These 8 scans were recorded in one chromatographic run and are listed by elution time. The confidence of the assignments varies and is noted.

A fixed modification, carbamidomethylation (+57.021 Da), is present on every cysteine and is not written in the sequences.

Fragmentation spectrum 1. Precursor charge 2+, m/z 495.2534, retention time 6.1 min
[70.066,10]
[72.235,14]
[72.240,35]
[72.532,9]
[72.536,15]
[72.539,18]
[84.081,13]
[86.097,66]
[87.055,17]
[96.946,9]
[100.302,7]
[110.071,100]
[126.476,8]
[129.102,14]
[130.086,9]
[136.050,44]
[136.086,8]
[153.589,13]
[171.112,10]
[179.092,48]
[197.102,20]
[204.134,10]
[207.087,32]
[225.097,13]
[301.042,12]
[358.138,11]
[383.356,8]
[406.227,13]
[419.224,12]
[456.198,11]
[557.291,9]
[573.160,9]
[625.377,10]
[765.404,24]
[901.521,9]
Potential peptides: no peptide assigned

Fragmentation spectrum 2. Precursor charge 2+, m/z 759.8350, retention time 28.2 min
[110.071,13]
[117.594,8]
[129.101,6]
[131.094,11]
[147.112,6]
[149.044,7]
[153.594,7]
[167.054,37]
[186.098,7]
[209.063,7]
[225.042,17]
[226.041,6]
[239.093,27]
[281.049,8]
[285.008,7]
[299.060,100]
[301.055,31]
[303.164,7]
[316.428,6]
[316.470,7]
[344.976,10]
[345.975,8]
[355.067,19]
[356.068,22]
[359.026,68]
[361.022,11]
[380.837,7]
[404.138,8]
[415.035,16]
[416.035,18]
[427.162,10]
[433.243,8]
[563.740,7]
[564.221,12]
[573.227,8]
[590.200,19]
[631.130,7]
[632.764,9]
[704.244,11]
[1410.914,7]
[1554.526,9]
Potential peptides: unassigned

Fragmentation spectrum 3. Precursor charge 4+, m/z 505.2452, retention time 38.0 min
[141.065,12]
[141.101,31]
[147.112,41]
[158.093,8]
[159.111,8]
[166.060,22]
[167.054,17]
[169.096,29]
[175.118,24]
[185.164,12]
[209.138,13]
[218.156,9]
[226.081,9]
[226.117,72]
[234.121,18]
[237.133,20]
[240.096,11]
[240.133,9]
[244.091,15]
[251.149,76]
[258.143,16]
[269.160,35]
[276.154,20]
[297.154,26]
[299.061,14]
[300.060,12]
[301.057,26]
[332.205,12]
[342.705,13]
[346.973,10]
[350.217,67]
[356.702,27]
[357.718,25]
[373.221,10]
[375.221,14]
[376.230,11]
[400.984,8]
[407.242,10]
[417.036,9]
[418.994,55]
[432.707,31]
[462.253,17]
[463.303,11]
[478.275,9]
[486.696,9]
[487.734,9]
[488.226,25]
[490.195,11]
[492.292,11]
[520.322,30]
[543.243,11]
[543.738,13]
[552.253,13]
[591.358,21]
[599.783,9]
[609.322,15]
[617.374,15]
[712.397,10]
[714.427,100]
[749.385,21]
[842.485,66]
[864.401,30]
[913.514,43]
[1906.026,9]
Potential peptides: no reliable match

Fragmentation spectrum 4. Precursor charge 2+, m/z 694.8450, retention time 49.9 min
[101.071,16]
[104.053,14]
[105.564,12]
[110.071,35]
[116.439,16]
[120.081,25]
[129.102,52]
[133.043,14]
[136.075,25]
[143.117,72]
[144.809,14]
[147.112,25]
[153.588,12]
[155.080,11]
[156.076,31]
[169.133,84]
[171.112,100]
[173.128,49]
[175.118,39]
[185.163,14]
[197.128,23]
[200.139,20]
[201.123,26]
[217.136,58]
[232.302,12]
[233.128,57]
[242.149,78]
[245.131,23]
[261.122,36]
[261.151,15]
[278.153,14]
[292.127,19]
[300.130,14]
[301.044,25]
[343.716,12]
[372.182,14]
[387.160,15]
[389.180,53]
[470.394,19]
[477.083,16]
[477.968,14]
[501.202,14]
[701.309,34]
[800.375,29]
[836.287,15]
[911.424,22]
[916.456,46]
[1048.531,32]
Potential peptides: unknown

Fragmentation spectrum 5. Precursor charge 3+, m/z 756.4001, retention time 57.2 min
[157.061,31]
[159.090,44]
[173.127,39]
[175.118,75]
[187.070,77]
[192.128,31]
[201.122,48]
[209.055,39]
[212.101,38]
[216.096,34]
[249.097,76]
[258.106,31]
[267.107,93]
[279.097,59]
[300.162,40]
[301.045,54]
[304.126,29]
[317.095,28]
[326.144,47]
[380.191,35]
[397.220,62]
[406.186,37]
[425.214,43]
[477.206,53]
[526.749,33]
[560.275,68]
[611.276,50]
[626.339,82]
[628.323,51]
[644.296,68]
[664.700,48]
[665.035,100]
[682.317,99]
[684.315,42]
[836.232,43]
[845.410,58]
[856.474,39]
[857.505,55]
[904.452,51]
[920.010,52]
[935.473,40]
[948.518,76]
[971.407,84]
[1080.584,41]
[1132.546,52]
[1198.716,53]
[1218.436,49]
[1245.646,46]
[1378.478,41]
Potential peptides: not identified

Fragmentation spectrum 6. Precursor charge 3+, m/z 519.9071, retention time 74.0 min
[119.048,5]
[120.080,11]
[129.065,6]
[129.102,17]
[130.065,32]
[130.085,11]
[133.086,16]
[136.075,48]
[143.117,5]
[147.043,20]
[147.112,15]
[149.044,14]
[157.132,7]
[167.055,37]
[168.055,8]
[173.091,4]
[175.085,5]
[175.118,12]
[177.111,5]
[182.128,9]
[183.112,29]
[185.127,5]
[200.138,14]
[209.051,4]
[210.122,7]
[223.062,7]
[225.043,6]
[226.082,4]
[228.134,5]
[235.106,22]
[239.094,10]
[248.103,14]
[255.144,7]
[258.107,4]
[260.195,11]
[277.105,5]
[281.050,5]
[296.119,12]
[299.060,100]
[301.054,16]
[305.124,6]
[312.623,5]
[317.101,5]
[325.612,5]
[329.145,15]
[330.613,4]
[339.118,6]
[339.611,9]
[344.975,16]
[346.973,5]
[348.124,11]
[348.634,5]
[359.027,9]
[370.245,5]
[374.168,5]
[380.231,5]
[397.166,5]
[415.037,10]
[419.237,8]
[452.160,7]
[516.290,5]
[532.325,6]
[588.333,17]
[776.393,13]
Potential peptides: not identified

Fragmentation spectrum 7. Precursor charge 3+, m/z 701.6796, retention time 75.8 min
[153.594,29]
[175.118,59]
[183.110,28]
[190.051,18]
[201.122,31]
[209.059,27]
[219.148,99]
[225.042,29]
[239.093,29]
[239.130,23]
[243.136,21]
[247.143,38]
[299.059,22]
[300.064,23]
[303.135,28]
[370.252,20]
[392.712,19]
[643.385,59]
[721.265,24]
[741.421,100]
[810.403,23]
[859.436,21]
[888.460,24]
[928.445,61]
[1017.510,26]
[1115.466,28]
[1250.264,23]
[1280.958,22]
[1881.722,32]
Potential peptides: unassigned

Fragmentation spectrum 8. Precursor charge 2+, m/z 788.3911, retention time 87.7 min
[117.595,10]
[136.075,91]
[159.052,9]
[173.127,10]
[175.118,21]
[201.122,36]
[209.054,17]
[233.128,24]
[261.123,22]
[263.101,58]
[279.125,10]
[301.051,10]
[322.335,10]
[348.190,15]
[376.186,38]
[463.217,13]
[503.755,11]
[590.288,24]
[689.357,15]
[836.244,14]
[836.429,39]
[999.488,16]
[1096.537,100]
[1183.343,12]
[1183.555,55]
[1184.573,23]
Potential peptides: no peptide assigned

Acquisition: The sample material stems from Nitrospira moscoviensis. The sample: run type: fraction series; strain: M-1; genome: NZ_CP011801.1; material: cells; medium: NOB mineral salts medium with nitrite; setting: membrane bioreactor, steady state; extract: soluble protein fraction, high pH reversed-phase fractionated; fraction: high pH fraction 4. Enzymatic digestion was performed using trypsin. Analysis was carried out on Q Exactive.